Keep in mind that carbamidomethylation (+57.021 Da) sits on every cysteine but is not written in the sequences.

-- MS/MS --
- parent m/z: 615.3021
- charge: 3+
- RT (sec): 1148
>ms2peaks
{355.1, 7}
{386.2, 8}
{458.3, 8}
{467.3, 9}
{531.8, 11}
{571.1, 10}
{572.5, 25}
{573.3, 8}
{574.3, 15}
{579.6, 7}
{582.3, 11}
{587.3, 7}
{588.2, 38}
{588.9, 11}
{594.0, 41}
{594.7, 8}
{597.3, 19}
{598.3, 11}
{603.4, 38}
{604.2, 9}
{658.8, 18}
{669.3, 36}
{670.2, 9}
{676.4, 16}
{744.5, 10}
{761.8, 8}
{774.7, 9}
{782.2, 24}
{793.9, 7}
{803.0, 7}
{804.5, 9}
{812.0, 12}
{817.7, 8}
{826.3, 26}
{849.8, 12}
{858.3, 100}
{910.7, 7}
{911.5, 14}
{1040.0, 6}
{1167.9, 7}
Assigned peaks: 582.3: y5; 669.3: y6 +S; 782.2: y7 +I; 911.5: y8 +E; 744.5: y13++; 858.3: y15++ +PM; 676.4: b6; 804.5: b7 +K; 467.3: b8++ +E; 531.8: b9++ +E; 355.1: b9+++; 588.2: b10++ +I; 587.3: b5-H2O; 458.3: b8-H2O++; 812.0: b14-H2O++; 670.2: y6 13C
Best match: KPMM[Oxidation]TAKEEISNYTGK
How sure: 65%
Competing matches: KPM[Oxidation]MTAKEEISNYTGK [30%]
The fragments leave the site open.
Source protein: Aldehyde-alcohol dehydrogenase (C8U37_1337, A0A2T5I843)
Protein positions: 12-27
Measured neutral mass: 1842.884 Da

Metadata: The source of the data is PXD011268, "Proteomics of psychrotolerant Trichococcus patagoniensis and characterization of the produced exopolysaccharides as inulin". Organism(s): Trichococcus patagoniensis. Sample conditions: strain: DSM 18806T; material: cells; treatment: growth at 30 °C; extract: French press lysate, in-gel tryptic digest; fraction: gel slice a. Digestion of the proteins employed trypsin. Tandem mass spectra were obtained on LTQ Orbitrap by means of CID fragmentation. MS2 resolution: low (0.5 m/z tolerance).